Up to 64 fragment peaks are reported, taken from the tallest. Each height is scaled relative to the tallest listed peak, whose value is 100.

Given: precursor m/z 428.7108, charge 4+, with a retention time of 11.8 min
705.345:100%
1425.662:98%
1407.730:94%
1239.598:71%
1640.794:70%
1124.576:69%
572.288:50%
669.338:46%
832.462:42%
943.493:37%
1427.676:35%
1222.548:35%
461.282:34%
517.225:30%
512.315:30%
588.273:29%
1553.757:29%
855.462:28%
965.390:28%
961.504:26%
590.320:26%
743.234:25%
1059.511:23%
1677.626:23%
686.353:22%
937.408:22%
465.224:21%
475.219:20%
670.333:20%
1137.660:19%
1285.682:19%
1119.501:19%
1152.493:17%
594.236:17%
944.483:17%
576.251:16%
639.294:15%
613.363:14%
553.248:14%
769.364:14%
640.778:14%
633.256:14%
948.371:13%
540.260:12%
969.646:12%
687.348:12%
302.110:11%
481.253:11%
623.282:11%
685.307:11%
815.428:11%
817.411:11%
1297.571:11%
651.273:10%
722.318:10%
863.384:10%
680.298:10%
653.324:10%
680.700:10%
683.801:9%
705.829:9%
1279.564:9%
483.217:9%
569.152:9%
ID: ASKWDYEKNEWKK
Assignment confidence: very high
Other candidates: n/a
Modified residues: none | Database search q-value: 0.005 | Protein's organism: Homo sapiens | Measured neutral mass: 1710.814 Da
Identified fragments: 302.110 int(WD), 461.282 y3, 481.253 y7²⁺, 553.248 b9-NH3²⁺, 588.273 b5, 590.320 y4, 686.353 y5-H2O, 687.348 y5-NH3, 815.428 y6-NH3, 832.462 y6, 943.493 y7-H2O, 944.483 y7-NH3, 961.504 y7, 1124.576 y8, 1222.548 y9-NH3, 1239.598 y9, 1425.662 y10, 1553.757 y11, 1640.794 y12

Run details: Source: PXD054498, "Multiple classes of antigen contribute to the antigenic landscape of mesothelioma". The biological material was derived from Homo sapiens. The study maps the HLA class I immunopeptidome of mesothelioma to find candidate vaccine antigens such as cancer-testis antigens, endogenous retrovirus peptides and modified peptides. This deposit holds four pleural effusion cell samples, one per patient with epithelioid mesothelioma, each analysed once; there is no control group. Experimental condition: material: pleural effusion cells; clinical group: epithelioid malignant pleural mesothelioma; extract: HLA class I peptides (W6/32 immunoprecipitation). No protease was used to prepare these peptides. What were the spectra measured on? Bruker Daltonics timsTOF series.